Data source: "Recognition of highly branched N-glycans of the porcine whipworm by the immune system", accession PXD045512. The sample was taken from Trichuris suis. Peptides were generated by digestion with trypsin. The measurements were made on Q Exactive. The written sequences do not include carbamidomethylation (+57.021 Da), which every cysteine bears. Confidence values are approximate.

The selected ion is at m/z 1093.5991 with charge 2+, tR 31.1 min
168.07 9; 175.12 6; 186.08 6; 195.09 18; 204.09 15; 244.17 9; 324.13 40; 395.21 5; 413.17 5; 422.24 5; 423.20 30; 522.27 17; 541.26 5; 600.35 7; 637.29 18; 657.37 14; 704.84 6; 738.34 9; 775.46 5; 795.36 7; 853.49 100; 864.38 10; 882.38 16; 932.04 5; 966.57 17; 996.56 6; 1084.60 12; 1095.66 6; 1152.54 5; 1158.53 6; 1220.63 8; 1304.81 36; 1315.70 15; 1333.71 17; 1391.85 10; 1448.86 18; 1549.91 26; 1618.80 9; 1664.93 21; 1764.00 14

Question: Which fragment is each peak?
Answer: 175.12 -> y1 +R | 600.35 -> y6 | 657.37 -> y7 +G | 853.49 -> y9 +PV | 966.57 -> y10 +I | 1304.81 -> y13 +PIK | 1391.85 -> y14 +S | 1448.86 -> y15 +G | 1549.91 -> y16 +T | 775.46 -> y16(2+) | 1664.93 -> y17 +D | 1764.00 -> y18 +V | 932.04 -> y19(2+) +V | 996.56 -> y20(2+) +E | 195.09 -> b2 +GH | 324.13 -> b3 +E | 423.20 -> b4 +V | 522.27 -> b5 +V | 637.29 -> b6 +D | 738.34 -> b7 +T | 795.36 -> b8 +G | 1220.63 -> b12 | 1333.71 -> b13 +I | 864.38 -> b9-H2O | 1315.70 -> b13-H2O | 395.21 -> a4 | 1084.60 -> p-H2O(2+)

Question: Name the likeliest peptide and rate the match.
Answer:
1. GHEVVDTGSPIKIPVGPGTLGR, 0.99

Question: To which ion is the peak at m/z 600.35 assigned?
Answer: That's y6 at m/z 600.35, in other words the last 6 residues (PGTLGR), charge 1+.